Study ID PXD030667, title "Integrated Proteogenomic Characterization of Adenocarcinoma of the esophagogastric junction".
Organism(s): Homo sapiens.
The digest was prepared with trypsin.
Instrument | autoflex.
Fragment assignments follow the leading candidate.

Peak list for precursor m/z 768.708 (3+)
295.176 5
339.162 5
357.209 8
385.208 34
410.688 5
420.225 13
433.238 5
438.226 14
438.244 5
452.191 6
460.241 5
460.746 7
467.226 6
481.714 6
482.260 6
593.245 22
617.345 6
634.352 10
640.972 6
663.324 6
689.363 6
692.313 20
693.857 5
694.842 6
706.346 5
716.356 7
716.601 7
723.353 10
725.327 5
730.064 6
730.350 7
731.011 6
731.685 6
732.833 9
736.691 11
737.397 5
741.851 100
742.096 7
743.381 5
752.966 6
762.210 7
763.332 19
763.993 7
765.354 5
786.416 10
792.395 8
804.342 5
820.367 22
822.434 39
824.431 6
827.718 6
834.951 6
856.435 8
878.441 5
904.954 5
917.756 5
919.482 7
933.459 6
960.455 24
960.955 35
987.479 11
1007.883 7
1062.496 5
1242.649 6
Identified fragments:
* 741.85 = y13^2
* 822.43 = b9
* 960.96 = y18^2 iso1
* 385.21 = b4
* 960.46 = y18^2
* 593.25 = y5
* 820.37 = y7
* 692.31 = y6
* 723.35 = b8
* 732.83 = y13-H2O^2
* 357.21 = a4
* 919.48 = b10
* 482.26 = b5
* 933.46 = y8
* 467.23 = y8^2
* 1242.65 = b13
* 410.69 = y7^2
* 1062.50 = y9
Interpretation: STPVPGPSVPPPEELQVS(+79.97)PGPR
How sure: high, 90%
Modified residues: phosphorylation on S18 | Chemical formula: C99H159N26O35P | Protein: Host cell factor 1 (HCFC1, P51610) | Position in protein: 1490-1511 | Protein's organism: Homo sapiens | Peptide ends: one end was not made by the enzyme | Order taken from the database: S1-V4, G6-S8, P11-E13, S18-R22